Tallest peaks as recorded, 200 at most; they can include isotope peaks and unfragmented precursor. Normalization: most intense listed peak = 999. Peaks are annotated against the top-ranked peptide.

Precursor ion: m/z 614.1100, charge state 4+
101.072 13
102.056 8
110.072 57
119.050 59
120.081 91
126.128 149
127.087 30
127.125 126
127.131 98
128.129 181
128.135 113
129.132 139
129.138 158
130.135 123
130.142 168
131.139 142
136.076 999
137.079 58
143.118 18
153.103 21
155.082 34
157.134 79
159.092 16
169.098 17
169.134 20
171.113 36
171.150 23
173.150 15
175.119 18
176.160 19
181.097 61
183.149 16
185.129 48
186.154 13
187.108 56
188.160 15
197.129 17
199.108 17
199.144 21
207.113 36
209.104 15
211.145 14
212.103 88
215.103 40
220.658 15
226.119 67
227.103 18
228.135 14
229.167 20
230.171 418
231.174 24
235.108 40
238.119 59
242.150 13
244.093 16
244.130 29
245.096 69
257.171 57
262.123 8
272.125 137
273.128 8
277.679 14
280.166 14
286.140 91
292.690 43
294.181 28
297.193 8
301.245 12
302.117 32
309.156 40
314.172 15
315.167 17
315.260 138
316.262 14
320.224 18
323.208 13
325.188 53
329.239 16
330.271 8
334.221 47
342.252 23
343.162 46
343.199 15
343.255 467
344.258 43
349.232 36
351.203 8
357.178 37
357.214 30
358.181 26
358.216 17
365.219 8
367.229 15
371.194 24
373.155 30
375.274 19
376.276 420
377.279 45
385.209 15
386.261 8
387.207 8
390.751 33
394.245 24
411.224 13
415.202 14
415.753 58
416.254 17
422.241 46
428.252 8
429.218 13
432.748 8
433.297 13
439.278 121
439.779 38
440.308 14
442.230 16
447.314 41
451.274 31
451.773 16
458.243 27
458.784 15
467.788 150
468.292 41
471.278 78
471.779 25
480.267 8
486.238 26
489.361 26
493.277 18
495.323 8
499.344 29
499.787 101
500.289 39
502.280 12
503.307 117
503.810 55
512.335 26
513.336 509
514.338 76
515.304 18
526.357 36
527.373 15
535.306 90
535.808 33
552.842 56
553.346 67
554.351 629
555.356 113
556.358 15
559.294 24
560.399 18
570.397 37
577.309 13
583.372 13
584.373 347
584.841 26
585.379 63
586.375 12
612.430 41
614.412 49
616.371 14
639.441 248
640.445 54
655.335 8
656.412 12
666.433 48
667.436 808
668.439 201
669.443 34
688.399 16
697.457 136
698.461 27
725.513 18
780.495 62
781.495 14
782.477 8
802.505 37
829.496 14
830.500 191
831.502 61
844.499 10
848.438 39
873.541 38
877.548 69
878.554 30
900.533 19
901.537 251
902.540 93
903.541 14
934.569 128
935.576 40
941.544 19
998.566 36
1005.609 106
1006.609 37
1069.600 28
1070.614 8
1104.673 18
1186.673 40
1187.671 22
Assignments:
110.072	imm(H)
126.128	reporter ion
127.087	internal-GP-CO
127.125	reporter ion
127.131	reporter ion
128.129	reporter ion
128.135	reporter ion
129.132	reporter ion
129.138	reporter ion
130.135	reporter ion
130.142	reporter ion
131.139	reporter ion
136.076	imm(Y)
137.079	imm(Y) 13C
143.118	internal-IG-CO
155.082	internal-GP
157.134	internal-AI-CO
171.113	internal-IG
171.150	internal-VV-CO
185.129	internal-AI
187.108	internal-DV-CO
199.144	internal-VV
207.113	internal-YA-CO
209.104	internal-AH
212.103	internal-PN
215.103	internal-DV
226.119	internal-AGP
228.135	internal-NI
230.171	tag ion
231.174	tag ion 13C
235.108	internal-YA
242.150	internal-AIG
245.096	internal-PM[+15.9949]
257.171	y2 2+
272.125	internal-GDV
273.128	internal-GDV 13C
286.140	internal-IGD
292.690	y3 2+
302.117	internal-GPM[+15.9949]
314.172	internal-DVV
315.260	a1
316.262	a1 13C
325.188	internal-PNI
343.255	b1
344.258	b1 13C
349.232	y4 2+
357.178	internal-AIGD
358.181	internal-PM[+15.9949]L
371.194	internal-GDVV
373.155	internal-AGPM[+15.9949]
376.276	y1
377.279	y1 13C
385.209	internal-IGDV
415.202	internal-GPM[+15.9949]L
429.218	internal-PM[+15.9949]LA
439.278	y6-CH4SO 2+
439.779	y6-CH4SO 2+ 13C
440.308	b2
467.788	y7-CH4SO 2+
468.292	y7-CH4SO 2+ 13C
471.278	y6 2+
471.779	y6 2+ 13C
495.323	y2-H2O
499.787	y7 2+
500.289	y7 2+ 13C
503.307	y8-CH4SO 2+
503.810	y8-CH4SO 2+ 13C
513.336	y2
514.338	y2 13C
526.357	a3
535.306	y8 2+
535.808	y8 2+ 13C
552.842	y9-CH4SO 2+
553.346	y9-CH4SO 2+ 13C
554.351	b3
555.356	b3 13C
556.358	b3 13C2
584.373	y3
584.841	y9 2+
585.379	y3 13C
639.441	a4
640.445	a4 13C
667.436	b4
668.439	b4 13C
669.443	b4 13C2
697.457	y4
698.461	y4 13C
780.495	y5-CH4SO
781.495	y5-CH4SO 13C
802.505	a5
830.500	b5
831.502	b5 13C
844.499	y5
873.541	a6
877.548	y6-CH4SO
878.554	y6-CH4SO 13C
901.537	b6
902.540	b6 13C
903.541	b6 13C2
934.569	y7-CH4SO
935.576	y7-CH4SO 13C
941.544	y6
998.566	y7
1005.609	y8-CH4SO
1006.609	y8-CH4SO 13C
1069.600	y8
1104.673	y9-CH4SO
1186.673	b9
1187.671	b9 13C
Likeliest peptide: [+229.1629]-IPNIYAIGDVVAGPM[+15.9949]LAHK[+229.1629]
Match probability: 0.99
PTMs: a TMT 6/10/11-plex tag on the N-terminus, oxidation on M15 and a TMT 6/10/11-plex tag on K19; Elemental formula: C107[13C]8H187N25[15N]2O29S; Calculated mass: 2452.3918 Da; Mass error: +7.8 ppm; Matched intensity: 85%; Backbone bonds with an ion: 16 of 18; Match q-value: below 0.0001; From protein: Dihydrolipoyl dehydrogenase, mitochondrial (Dld, O08749); Species: Mus musculus; Neutral mass: 2452.411 Da

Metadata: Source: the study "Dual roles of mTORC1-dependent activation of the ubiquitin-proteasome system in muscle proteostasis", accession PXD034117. Origin (species): Mus musculus. The sample: material: skeletal muscle. Digestion was done with trypsin. Spectrometer: Q Exactive HF.